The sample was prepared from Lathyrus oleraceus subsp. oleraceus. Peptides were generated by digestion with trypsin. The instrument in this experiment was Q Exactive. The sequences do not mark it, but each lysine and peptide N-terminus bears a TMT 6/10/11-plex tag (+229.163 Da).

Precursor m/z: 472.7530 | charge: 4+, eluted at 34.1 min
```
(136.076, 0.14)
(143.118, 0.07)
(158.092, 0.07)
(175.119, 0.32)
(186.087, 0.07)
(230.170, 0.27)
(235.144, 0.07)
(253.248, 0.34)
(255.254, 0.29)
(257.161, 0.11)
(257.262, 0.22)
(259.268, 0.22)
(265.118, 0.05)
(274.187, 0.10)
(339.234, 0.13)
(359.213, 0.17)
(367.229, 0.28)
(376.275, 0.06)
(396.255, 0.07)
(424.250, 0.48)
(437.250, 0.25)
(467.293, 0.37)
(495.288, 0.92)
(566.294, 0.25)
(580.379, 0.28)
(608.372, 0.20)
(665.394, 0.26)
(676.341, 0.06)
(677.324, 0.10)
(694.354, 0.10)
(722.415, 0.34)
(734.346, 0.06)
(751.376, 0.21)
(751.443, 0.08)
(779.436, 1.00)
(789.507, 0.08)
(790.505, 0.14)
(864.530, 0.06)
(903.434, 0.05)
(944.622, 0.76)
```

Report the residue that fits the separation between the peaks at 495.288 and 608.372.
Peak-to-peak difference 113.084; matches leucine or isoleucine (L/I), residue mass 113.084.

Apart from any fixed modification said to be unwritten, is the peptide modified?
No.

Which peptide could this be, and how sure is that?
- HGAIGGGIGSTGQEYVR - confident, 99%

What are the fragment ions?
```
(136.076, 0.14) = immonium Y
(143.118, 0.07) = unassigned
(158.092, 0.07) = y1-NH3
(175.119, 0.32) = y1
(186.087, 0.07) = int GQ
(230.170, 0.27) = whole tag
(235.144, 0.07) = unassigned
(253.248, 0.34) = unassigned
(255.254, 0.29) = unassigned
(257.161, 0.11) = y2-NH3
(257.262, 0.22) = unassigned
(259.268, 0.22) = unassigned
(265.118, 0.05) = unassigned
(274.187, 0.10) = y2
(339.234, 0.13) = a1
(359.213, 0.17) = unassigned
(367.229, 0.28) = b1
(376.275, 0.06) = unassigned
(396.255, 0.07) = a2
(424.250, 0.48) = b2
(437.250, 0.25) = y3
(467.293, 0.37) = a3
(495.288, 0.92) = b3
(566.294, 0.25) = y4
(580.379, 0.28) = a4
(608.372, 0.20) = b4
(665.394, 0.26) = b5
(676.341, 0.06) = y5-H2O
(677.324, 0.10) = y5-NH3
(694.354, 0.10) = y5
(722.415, 0.34) = b6
(734.346, 0.06) = y6-NH3
(751.376, 0.21) = y6
(751.443, 0.08) = a7
(779.436, 1.00) = b7
(789.507, 0.08) = unassigned
(790.505, 0.14) = unassigned
(864.530, 0.06) = unassigned
(903.434, 0.05) = unassigned
(944.622, 0.76) = unassigned
```

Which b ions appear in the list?
b1, b2, b3, b4, b5, b6 and b7.

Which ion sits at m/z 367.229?
It is b1 at m/z 367.229: the first residue (H), charge 1+.